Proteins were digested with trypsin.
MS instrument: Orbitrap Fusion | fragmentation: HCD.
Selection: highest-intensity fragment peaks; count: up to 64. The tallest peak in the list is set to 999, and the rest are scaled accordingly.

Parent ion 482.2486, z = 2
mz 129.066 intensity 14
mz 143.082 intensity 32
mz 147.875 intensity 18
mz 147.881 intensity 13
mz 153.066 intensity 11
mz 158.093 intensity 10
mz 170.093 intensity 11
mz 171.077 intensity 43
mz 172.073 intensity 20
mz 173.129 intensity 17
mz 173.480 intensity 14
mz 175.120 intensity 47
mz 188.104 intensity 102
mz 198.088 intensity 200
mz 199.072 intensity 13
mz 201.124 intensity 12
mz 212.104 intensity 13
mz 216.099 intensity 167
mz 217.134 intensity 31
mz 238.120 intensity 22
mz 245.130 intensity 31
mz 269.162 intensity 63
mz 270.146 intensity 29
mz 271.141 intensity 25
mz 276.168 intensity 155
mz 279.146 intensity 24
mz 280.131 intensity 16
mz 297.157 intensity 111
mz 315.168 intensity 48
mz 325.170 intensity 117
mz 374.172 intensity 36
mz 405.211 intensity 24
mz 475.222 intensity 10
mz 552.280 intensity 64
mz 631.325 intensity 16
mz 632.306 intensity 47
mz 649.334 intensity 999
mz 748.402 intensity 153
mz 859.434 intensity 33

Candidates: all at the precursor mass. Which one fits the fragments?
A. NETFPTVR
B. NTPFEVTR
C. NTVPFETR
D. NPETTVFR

The answer is C. Series b and y, matched ions: 1 for A, 4 for B, 9 for C and 2 for D.

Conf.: 0.99
Peak labels: [(158.09, "y1-NH3"), (173.13, "int. TV-CO"), (175.12, "y1"), (188.10, "a2"), (198.09, "b2-H2O"), (199.07, "b2-NH3"), (201.12, "int. TV"), (216.10, "b2"), (217.13, "int. PF-CO"), (245.13, "int. PF"), (276.17, "y2"), (297.16, "b3-H2O"), (315.17, "b3"), (325.17, "y5^2"), (374.17, "int. PFE"), (405.21, "y3"), (475.22, "int. PFET"), (552.28, "y4"), (631.33, "y5-H2O"), (632.31, "y5-NH3"), (649.33, "y5"), (748.40, "y6")]